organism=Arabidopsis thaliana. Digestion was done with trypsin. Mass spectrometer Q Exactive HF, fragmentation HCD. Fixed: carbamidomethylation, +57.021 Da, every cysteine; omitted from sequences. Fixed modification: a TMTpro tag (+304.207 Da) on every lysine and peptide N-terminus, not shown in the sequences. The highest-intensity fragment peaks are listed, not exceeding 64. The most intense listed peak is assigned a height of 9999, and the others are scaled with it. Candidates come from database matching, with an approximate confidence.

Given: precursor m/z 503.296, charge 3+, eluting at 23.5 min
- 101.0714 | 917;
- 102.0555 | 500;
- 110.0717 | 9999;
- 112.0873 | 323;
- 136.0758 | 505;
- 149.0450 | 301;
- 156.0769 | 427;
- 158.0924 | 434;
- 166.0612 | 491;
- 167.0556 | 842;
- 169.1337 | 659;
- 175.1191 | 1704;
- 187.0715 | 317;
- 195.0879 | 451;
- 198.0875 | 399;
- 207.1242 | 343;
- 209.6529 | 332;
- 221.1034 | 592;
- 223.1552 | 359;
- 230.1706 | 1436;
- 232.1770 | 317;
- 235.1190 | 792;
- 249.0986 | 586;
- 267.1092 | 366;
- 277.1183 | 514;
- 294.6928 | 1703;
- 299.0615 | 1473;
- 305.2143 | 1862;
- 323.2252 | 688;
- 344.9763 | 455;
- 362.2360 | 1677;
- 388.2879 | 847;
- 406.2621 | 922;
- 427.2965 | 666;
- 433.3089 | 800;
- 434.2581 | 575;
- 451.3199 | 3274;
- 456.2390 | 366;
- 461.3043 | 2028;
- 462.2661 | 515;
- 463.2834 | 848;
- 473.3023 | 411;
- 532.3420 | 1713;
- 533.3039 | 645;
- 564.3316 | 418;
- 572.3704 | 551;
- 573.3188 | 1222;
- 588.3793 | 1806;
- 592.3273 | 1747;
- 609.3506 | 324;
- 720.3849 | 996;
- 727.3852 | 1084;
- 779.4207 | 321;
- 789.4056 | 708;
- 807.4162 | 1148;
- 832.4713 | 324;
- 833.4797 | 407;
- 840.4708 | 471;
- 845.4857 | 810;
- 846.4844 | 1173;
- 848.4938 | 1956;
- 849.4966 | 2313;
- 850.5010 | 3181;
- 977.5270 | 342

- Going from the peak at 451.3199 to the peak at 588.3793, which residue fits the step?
  The interval measures 137.0594 and matches histidine (H), residue mass 137.0589.

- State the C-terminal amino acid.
  Residue: lysine (K).

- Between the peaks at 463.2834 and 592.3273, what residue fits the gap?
  The difference is 129.0439, which corresponds to glutamate (E), residue mass 129.0426.

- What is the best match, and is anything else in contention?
    TGEQSIHK | 0.99

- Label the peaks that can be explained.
  y(1) 451.3199
y(2) 588.3793
y(2)++ 294.6928
b(1) 406.2621
b(2) 463.2834
b(3) 592.3273
b(4) 720.3849
b(5) 807.4162
y(1)-H2O 433.3089
b(5)-H2O 789.4056
a(3) 564.3316
a(5) 779.4207
imm Q 101.0714
imm E 102.0555
imm H 110.0717
tag ion 305.2143

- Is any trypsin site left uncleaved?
  None.

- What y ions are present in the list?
  y1 and y2.

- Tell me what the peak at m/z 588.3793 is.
  For m/z 588.3793, the assignment is y(2): the last 2 residues (HK), charge 1+.

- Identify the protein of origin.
  Vacuolar sorting protein 18 (VPS18, F4IDS7), residues 63 to 70; it is shared, with other genes numbering 3.